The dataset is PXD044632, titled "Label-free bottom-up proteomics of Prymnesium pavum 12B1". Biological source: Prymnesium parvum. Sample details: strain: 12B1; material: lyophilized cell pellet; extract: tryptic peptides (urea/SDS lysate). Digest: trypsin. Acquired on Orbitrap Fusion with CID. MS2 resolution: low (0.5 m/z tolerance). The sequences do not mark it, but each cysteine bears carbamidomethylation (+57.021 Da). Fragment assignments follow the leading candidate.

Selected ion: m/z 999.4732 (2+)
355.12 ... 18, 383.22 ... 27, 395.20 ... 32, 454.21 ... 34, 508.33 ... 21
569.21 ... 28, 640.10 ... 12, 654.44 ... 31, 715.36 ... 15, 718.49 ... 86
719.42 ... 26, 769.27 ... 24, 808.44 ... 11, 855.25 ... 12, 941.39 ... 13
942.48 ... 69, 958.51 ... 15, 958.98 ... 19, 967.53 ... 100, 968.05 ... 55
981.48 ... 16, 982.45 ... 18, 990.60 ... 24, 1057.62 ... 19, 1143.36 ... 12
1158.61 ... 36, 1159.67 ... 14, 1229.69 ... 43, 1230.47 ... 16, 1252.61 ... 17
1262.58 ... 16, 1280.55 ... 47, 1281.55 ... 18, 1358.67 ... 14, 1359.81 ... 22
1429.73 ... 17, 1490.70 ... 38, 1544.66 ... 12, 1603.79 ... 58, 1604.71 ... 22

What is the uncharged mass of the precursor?
1996.932 Da; that is (m/z − 1.00728) times 2.

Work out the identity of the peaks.
395.20 → y3
508.33 → y4
718.49 → y6
942.48 → y8
1057.62 → y9
1158.61 → y10
1229.69 → y11
1358.67 → y12
1429.73 → y13
715.36 → y13++
1544.66 → y14
808.44 → y15++
383.22 → b4
454.21 → b5
569.21 → b6
769.27 → b8
941.39 → b10
1143.36 → b12
1280.55 → b13
1490.70 → b15
1603.79 → b16
1262.58 → b13-H2O
355.12 → a4
1252.61 → a13
990.60 → precursor-H2O++
719.42 → y6 isotope
1159.67 → y10 isotope
1281.55 → b13 isotope
1604.71 → b16 isotope

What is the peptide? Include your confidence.
(-17.03)-QGTIADAEATDSHPIITM(+15.99)K (prob. 99%)

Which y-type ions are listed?
y3, y4, y6, y8, y9, y10, y11, y12, y13, y14 and y15.